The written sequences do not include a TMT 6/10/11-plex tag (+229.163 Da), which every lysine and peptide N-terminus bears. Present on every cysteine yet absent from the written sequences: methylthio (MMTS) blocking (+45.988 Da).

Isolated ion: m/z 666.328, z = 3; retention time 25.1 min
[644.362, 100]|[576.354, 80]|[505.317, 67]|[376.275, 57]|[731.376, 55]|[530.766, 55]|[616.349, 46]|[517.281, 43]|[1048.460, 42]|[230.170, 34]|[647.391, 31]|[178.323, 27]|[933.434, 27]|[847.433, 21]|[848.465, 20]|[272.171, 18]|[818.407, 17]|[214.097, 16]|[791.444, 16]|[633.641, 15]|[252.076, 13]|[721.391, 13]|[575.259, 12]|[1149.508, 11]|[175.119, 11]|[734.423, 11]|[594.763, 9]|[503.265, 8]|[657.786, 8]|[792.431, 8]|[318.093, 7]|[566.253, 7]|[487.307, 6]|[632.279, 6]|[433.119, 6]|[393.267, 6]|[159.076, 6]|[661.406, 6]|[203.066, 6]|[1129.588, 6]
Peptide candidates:
1. SAEVDSDDTGGSAAQ(+0.98)K, probability 0.99
Modifications: deamidation on Q15
Explained intensity: 62%
Backbone bonds with an ion: 13 of 15
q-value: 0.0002
Protein: Kinesin-1 heavy chain (Kif5b, Q61768)
Species: Mus musculus
Measured neutral mass: 1995.962 Da
Annotated peaks: 376.28 is y1, 505.32 is y2, 576.35 is y3, 647.39 is y4, 734.42 is y5, 791.44 is y6, 848.47 is y7, 517.28 is b3, 616.35 is b4, 731.38 is b5, 818.41 is b6, 933.43 is b7, 1048.46 is b8, 1149.51 is b9, 487.31 is y2-18, 159.08 is internal TG, 203.07 is internal DS, 318.09 is internal DSD, 433.12 is internal DSDD, 230.17 is tag ion

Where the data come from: Organism of origin: Mus musculus. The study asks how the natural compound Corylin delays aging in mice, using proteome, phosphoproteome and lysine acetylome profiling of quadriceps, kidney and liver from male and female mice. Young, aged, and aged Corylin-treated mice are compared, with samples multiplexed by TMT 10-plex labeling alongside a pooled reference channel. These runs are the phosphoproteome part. The sample: strain: C57BL/6J; material: quadriceps muscle; extract: TiO2 phosphopeptide enrichment (acetyl-lysine flow-through); sex: female; mixed groups: young, aged, aged + Corylin, pooled reference. The enzyme used for digestion was trypsin. The instrument in this experiment was Orbitrap Fusion Lumos.